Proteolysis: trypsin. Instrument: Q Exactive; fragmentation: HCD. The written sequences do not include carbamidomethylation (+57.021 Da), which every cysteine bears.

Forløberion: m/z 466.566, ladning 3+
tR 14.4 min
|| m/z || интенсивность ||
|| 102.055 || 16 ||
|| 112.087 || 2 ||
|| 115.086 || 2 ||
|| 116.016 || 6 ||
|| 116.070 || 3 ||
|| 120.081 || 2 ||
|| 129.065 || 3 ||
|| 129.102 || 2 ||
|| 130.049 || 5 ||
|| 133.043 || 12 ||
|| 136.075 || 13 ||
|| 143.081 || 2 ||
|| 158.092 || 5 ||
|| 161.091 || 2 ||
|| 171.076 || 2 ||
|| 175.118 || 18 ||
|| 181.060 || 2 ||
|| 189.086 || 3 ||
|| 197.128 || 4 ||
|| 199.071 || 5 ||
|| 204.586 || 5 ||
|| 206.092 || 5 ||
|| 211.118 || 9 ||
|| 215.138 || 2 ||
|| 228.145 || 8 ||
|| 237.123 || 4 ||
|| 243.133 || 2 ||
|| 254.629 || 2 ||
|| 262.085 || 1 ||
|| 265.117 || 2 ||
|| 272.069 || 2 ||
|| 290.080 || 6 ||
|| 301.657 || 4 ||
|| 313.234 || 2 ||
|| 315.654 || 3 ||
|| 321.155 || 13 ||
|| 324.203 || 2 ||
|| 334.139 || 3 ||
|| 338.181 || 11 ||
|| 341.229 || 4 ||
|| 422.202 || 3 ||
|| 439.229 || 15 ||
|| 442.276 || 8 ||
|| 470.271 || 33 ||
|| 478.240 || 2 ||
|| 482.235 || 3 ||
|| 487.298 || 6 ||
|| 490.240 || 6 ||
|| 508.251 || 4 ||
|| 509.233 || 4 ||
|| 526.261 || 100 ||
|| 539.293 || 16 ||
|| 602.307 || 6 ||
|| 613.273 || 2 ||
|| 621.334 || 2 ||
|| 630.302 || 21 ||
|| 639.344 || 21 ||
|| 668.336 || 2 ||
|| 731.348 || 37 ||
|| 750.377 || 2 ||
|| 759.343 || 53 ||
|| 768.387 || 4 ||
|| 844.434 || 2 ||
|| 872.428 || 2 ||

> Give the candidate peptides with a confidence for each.
ARLECEISTYR, probability 99%

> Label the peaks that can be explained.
{"102.055": "E immonium", "112.087": "R-17 immonium", "133.043": "C(cam) immonium", "136.075": "Y immonium", "158.092": "y1-17", "161.091": "ST-28 internal", "171.076": "ST-18 internal", "175.118": "y1", "189.086": "ST internal", "211.118": "b2-17", "215.138": "LE-28 internal", "228.145": "b2", "237.123": "TY-28 internal", "243.133": "LE internal", "254.629": "y4-18^2", "262.085": "EC-28 internal", "265.117": "TY internal", "272.069": "EC-18 internal", "290.080": "EC internal", "313.234": "a3", "315.654": "b5^2", "321.155": "y2-17", "324.203": "b3-17", "338.181": "y2", "341.229": "b3", "422.202": "y3-17", "439.229": "y3", "442.276": "a4", "470.271": "b4", "508.251": "y4-18", "509.233": "y4-17", "526.261": "y4", "602.307": "a5", "613.273": "b5-17", "621.334": "y5-18", "630.302": "b5", "639.344": "y5", "731.348": "a6", "750.377": "y6-18", "759.343": "b6", "768.387": "y6", "844.434": "a7", "872.428": "b7"}

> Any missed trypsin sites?
1; cleavage was missed after R2.